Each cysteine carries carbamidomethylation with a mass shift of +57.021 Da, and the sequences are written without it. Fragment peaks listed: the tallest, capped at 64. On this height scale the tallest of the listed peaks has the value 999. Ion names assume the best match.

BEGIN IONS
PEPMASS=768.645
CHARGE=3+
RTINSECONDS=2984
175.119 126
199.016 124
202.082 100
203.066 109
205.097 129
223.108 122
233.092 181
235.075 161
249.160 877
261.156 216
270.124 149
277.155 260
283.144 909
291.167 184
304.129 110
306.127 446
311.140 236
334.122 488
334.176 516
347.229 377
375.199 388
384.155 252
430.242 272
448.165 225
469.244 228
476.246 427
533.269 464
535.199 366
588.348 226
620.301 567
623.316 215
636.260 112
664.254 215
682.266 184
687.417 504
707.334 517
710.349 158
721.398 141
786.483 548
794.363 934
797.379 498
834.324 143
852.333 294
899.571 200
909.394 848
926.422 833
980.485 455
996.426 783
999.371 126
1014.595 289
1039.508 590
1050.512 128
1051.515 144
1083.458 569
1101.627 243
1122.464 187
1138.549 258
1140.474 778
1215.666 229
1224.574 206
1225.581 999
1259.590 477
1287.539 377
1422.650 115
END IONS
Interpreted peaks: internal NS (202.082); internal SD (203.066); internal FG (205.097); internal SM[+15.9949] (235.075); y2 (261.156); b2-CH4SO (270.124); a2 (306.127); b2 (334.122); y3 (375.199); b3 (448.165); y4 (476.246); y5 (533.269); b4 (535.199); y6 (620.301); b5-H2O (664.254); b5 (682.266); y7 (707.334); y8 (794.363); b7-H2O (852.333); y9 (909.394); y10 (996.426); b8-H2O (999.371); y11 (1083.458); y12-H2O (1122.464); y12 (1140.474); y13 (1287.539)
Assignment: M[+15.9949]WNSFTSM[+15.9949]FGSSDSSSGTNNK
Conf.: very strong
Elemental formula: C94H138N26O38S2
Calculated monoisotopic mass: 2302.9107 Da
Bond coverage: 16 of 20
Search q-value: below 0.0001
Source protein: MEG-8 family (G4VLP3)
Location: 54-74
Taxon: Schistosoma mansoni
Neutral mass: 2302.913 Da
Residues the ladder does not order: M1-W2, T6-M8, N20-K21

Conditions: The sample was prepared from Schistosoma mansoni. The digest was prepared with trypsin.